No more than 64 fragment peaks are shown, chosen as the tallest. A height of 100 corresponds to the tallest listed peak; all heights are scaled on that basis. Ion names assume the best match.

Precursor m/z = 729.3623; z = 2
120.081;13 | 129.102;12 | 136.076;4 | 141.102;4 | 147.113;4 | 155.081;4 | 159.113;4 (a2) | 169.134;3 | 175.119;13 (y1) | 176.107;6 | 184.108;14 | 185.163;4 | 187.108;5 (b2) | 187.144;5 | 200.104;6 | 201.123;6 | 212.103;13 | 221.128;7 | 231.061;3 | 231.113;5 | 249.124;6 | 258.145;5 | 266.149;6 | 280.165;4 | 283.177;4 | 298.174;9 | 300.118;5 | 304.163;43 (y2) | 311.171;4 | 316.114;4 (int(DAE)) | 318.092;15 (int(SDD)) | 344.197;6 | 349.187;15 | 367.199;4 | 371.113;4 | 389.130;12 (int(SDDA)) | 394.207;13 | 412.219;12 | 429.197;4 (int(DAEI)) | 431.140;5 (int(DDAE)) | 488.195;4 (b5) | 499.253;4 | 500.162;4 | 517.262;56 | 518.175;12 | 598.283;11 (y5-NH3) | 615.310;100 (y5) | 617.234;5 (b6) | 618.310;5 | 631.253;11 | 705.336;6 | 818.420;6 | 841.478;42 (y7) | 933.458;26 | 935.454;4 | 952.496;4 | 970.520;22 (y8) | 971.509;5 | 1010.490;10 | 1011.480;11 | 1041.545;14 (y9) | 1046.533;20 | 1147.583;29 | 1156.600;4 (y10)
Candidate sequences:
* VSDDAEIIPVDER, probability 0.99
Modifications: none
Chemical formula: C61H100N16O25
Theoretical neutral mass: 1456.7046 Da
Error: +3.8 ppm
Matched intensity: 42%
Bond coverage: 8 of 12
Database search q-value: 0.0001
Order not fixed by the main ion series: V1-S2, P9-D11

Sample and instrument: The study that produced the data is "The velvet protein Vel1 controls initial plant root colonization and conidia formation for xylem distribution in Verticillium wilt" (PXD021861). The sample analysed here came from Verticillium dahliae JR2. Sample conditions: strain: JR2; material: mycelium; medium: potato dextrose medium; time: 72 h growth; extract: GFP-Trap affinity pull-down. Cleaved with trypsin. MS/MS acquired on Q Exactive HF. Peaks come from MaxQuant's processed lists, in which most multiply charged fragments are given as 1+.